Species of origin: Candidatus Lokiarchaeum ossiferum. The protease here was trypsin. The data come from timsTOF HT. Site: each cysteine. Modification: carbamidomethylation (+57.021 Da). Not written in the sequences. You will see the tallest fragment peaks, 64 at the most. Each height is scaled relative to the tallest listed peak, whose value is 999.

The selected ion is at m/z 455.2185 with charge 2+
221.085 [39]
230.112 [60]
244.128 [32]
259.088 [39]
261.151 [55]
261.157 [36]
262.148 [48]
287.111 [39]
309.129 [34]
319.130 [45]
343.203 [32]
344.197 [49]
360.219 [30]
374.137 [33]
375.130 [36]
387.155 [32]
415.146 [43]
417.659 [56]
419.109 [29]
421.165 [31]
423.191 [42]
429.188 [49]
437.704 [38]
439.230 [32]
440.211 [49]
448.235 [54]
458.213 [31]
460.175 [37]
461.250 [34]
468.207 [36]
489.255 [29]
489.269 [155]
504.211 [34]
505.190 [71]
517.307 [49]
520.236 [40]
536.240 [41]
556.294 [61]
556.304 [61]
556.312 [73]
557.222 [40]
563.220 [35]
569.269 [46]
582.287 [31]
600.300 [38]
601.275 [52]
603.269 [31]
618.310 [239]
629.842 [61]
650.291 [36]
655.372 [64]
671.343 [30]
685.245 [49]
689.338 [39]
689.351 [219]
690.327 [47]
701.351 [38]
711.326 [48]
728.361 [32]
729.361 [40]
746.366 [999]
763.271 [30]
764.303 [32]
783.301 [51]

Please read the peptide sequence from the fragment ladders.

Neutral mass 908.422 Da (precursor m/z 455.2185, 2+).

The y ions, taken from the C-terminus, build up from water plus a proton (19.018):
y2 261.157: +242.139 = a gap (could be E + L/I, or K + N, in either order)
y3 360.219: +99.062 = V
y4 489.269: +129.050 = E
y5 618.310: +129.041 = E
y6 689.351: +71.041 = A
y7 746.366: +57.015 = G
From the last y ion up to MH+: 163.06 = Y

Result: YGAEEV<gap 242.139>, incomplete where a mass is shown.

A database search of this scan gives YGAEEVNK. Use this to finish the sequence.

242.139 = NK (calculated 242.138)
Its calculated mass is 908.424 Da, and the precursor gives 908.422.

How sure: 99%
What each peak is: y2-NH3 244.13 | y2 261.16 | y3-NH3 343.20 | y3 360.22 | int(GAEE) 387.16 | b4 421.17 | y4 489.27 | y5-H2O 600.30 | y5-NH3 601.28 | y5 618.31 | y6-H2O 671.34 | y6 689.35 | y7-H2O 728.36 | y7 746.37